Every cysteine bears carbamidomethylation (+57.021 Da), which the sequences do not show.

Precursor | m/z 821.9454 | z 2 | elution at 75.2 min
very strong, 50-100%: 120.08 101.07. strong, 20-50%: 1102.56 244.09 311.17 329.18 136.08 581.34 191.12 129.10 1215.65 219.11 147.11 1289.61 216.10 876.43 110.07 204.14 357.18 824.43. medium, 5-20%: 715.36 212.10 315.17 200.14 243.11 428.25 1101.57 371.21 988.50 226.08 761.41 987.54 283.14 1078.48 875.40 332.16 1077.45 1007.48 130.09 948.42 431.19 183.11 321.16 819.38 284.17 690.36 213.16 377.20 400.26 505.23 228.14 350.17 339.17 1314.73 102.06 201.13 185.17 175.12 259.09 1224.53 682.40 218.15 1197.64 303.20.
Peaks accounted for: [(147.11, "y_1 +K"), (284.17, "y_2 +H"), (371.21, "y_3 +S"), (581.34, "y_5 +PI"), (682.40, "y_6 +T"), (987.54, "y_9 +GTF"), (1102.56, "y_10 +N[+0.9840]"), (1215.65, "y_11 +L"), (1314.73, "y_12 +V"), (201.13, "b_2 +LS"), (329.18, "b_3 +Q"), (428.25, "b_4 +V"), (129.10, "y_1-H2O"), (130.09, "y_1-NH3"), (1197.64, "y_11-H2O"), (183.11, "b_2-H2O"), (311.17, "b_3-H2O"), (400.26, "a_4"), (315.17, "internal-SQV"), (332.16, "internal-TFT-H2O"), (350.17, "internal-TFT"), (101.07, "imm(Q)"), (110.07, "imm(H)"), (120.08, "imm(F)")]
ID: LSQVLN[+0.9840]GTFTPISHK
Match confidence: 98%
Alternative assignments: nothing close
Modifications: deamidation on N6; Formula: C74H119N19O23; Precursor error: +2.2 ppm; Explained intensity: 49%; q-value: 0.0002; Source protein: Pentafunctional AROM polypeptide (ARO1, Q5AME2); Residues: 1231-1245; Measured neutral mass: 1641.876 Da

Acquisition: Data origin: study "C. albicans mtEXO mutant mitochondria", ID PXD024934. Sample origin: Candida albicans. Recorded for this sample: material: isolated mitochondria; extract: FASP trypsin digest. Proteins were subjected to digestion with trypsin. Acquisition: HCD on LTQ Orbitrap Elite.